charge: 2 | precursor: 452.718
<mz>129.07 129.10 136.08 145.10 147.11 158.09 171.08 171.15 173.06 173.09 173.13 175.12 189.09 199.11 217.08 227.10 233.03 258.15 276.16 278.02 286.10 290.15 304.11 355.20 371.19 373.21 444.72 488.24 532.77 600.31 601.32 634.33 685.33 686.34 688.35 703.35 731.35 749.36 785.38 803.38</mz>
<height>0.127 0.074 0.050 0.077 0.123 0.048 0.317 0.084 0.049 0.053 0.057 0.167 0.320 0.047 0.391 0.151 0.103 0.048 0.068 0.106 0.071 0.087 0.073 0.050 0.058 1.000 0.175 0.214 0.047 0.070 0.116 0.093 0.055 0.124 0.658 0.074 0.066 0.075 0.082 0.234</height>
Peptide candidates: {"TDSLDPEK": "confident"}
Modifications: none
Elemental formula: C37H61N9O17
From protein: Gametocyte-specific factor 1 (GTSF1, Q8WW33)
Taxon: Homo sapiens
Observed mass: 903.421 Da
Peak annotations: {"129.10": "y1-H2O", "147.11": "y1", "189.09": "a2", "199.11": "int. PE-CO", "217.08": "b2", "227.10": "int. PE", "258.15": "y2-H2O", "276.16": "y2", "286.10": "b3-H2O", "304.11": "b3", "355.20": "y3-H2O", "373.21": "y3", "488.24": "y4", "601.32": "y5", "688.35": "y6", "785.38": "y7-H2O", "803.38": "y7"}

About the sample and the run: Sample species: Homo sapiens. Precursors were fragmented using HCD.